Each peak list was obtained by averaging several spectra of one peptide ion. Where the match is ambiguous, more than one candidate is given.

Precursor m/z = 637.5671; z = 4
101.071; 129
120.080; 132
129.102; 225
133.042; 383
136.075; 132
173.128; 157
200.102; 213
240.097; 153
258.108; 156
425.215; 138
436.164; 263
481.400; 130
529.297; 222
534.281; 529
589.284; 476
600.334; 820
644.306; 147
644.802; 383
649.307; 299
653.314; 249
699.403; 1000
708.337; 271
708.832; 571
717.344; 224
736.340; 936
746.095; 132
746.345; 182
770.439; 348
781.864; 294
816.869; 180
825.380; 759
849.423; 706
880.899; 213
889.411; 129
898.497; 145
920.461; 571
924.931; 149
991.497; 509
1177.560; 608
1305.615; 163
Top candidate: SKLEAAVAQSEQQGEAALSDARC(+57.02)K
Confidence: 99%
Mods: carbamidomethylation on C23; Molecular formula: C103H175N33O40S; Calculated monoisotopic mass: 2546.2395 Da
Assignments: immonium Q = 101.071; y1-H2O = 129.102; immonium C(cam) = 133.042; int AQ = 200.102; int EQ-H2O = 240.097; int EQ = 258.108; y7^2+ = 425.215; b5 = 529.297; y4 = 534.281; y11^2+ = 589.284; b6 = 600.334; y12-H2O^2+ = 644.306; y12-NH3^2+ = 644.802; y5 = 649.307; y12^2+ = 653.314; b7 = 699.403; y13-H2O^2+ = 708.337; y13-NH3^2+ = 708.832; y13^2+ = 717.344; y6 = 736.340; b8 = 770.439; y14^2+ = 781.864; y15-NH3^2+ = 816.869; y15^2+ = 825.380; y7 = 849.423; y16-NH3^2+ = 880.899; y16^2+ = 889.411; b9 = 898.497; y8 = 920.461; y17^2+ = 924.931; y9 = 991.497; y11 = 1177.560; y12 = 1305.615

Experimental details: The material is from Homo sapiens. Method used for fragmentation: HCD.